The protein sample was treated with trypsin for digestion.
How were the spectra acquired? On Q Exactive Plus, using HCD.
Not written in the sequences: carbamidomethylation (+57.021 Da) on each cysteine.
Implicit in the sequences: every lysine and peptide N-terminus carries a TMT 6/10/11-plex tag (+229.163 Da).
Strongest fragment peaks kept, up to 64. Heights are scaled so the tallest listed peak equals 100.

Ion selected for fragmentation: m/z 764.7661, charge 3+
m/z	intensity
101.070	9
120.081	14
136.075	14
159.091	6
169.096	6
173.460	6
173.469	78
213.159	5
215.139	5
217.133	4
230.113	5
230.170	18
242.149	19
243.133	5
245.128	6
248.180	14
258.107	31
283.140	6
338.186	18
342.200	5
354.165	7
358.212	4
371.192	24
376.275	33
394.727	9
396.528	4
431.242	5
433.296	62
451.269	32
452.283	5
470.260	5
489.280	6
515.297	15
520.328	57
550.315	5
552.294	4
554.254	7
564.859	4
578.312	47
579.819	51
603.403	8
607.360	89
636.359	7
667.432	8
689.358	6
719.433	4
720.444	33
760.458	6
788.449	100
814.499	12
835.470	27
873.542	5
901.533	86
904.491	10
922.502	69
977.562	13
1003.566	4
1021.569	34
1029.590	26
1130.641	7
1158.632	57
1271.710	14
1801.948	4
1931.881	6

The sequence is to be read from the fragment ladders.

A neutral mass of 2291.276 Da follows from the precursor at m/z 764.7661 with charge 3+.

With water plus a proton (19.018) as the starting point, the y ladder from the C-terminus reads:
y1 376.275: +357.257 = K(+229.16)
y2 433.296: +57.021 = G
y3 520.328: +87.032 = S
y4 607.360: +87.032 = S
y5 720.444: +113.084 = L/I
y6 835.470: +115.026 = D
y7 922.502: +87.032 = S
y8 1021.569: +99.067 = V
Between the last y ion and the whole peptide (MH+): 1270.71 = a gap, left open

We read the b series from the N-terminus, starting from a proton (1.007):
b2 431.242: +430.235 = maybe N + S, after taking off the terminal +229.16; order not shown
b3 578.312: +147.070 = F
b5 788.449: +210.137 = maybe L/I + P; order not shown
b6 901.533: +113.084 = L/I
b7 1029.590: +128.057 = Q
b8 1158.632: +129.042 = E
b9 1271.710: +113.078 = L/I

These singly charged ions give only part of the sequence: [gap 430.235]F[gap 210.137]LQELVSDLSSGK. L = Leu or Ile.

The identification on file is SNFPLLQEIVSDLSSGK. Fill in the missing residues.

Gap 430.235 -> (tmt)-SN (430.238)
Gap 210.137 -> PL (210.137)
The peptide's calculated mass is 2291.278 Da.

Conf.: secure, 99%
Explained peaks: 101.070 = immonium Q | 120.081 = immonium F | 213.159 = internal IV | 215.139 = internal EI-CO | 217.133 = internal FP-CO | 230.113 = internal QE-CO | 230.170 = tag ion | 242.149 = internal LQ | 243.133 = internal EI | 245.128 = internal FP | 258.107 = internal QE | 342.200 = internal EIV | 358.212 = internal FPL | 371.192 = internal LQE | 376.275 = y1 | 431.242 = b2 | 433.296 = y2 | 452.283 = internal PLLQ | 470.260 = internal QEIV | 520.328 = y3 | 550.315 = a3 | 578.312 = b3 | 607.360 = y4 | 720.444 = y5 | 760.458 = a5 | 788.449 = b5 | 835.470 = y6 | 873.542 = a6 | 901.533 = b6 | 904.491 = y7-H2O | 922.502 = y7 | 1003.566 = y8-H2O | 1021.569 = y8 | 1029.590 = b7 | 1130.641 = a8 | 1158.632 = b8 | 1271.710 = b9